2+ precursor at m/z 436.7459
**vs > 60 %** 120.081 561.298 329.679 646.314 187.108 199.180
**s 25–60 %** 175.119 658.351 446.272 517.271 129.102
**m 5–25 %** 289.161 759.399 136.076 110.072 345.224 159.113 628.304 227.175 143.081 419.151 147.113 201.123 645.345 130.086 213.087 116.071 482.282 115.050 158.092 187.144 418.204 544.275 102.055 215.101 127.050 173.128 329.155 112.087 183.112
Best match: LLEVENR (firm)
Modifications: none
Mass error: +1.0 ppm
Matched intensity: 32%
Backbone bonds with an ion: 6 of 6
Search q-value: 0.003
Source protein: LD23647p (Dmel\CG5787, Q9VK59)
Labelled peaks:
- y1, 175.119
- y2, 289.161
- y3, 418.204
- y4, 517.271
- y5, 646.314
- y6, 759.399
- b2, 227.175
- y1-17, 158.092
- y5-18, 628.304
- a2, 199.180
- imm E, 102.055
- imm R-17, 112.087

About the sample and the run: Origin (species): Drosophila melanogaster. Peptides were generated by digestion with trypsin. Note that the data were acquired on Q Exactive with HCD fragmentation.